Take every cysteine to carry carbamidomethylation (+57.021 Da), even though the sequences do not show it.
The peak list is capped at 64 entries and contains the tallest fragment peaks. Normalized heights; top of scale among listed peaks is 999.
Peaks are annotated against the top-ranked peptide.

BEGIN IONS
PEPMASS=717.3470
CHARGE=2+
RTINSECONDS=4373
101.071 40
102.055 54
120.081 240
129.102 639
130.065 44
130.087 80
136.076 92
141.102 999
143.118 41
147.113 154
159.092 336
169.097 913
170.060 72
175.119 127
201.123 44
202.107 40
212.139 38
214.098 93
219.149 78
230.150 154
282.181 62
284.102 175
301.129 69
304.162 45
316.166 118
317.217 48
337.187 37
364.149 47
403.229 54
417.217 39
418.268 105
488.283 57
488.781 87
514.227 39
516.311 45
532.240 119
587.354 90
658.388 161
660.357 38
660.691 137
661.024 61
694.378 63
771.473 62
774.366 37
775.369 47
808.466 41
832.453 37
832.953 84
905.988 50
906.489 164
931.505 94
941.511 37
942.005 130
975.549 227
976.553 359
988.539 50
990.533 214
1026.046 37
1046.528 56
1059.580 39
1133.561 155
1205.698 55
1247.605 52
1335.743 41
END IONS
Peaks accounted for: 175.119: y1 +R, 304.162: y2 +E, 403.229: y3 +V, 516.311: y4 +L, 587.354: y5 +A, 658.388: y6 +A, 771.473: y7 +L, 931.505: y8 +C, 1046.528: y9 +D, 1133.561: y10 +S, 1247.605: y11 +N, 301.129: b2 +WN, 284.102: b2-NH3, 102.055: E immonium, 159.092: W immonium
Candidates, best first: {"WNSDCLAALVER": 0.99}
Mods: only the fixed ones; Chemical formula: C61H96N18O20S; Theoretical neutral mass: 1432.6769 Da; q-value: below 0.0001; Organism: Ectocarpus siliculosus; Neutral mass: 1432.679 Da

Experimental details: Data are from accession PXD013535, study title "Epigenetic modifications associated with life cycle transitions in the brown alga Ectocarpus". The sample was taken from Ectocarpus siliculosus. Recorded for this sample: strain: Ec32; material: histones from isolated nuclei; extract: acid-extracted histones, SDS-PAGE gel band, protease digest. Digestion was done with trypsin. Acquisition details: instrument Q Exactive HF-X, fragmentation HCD.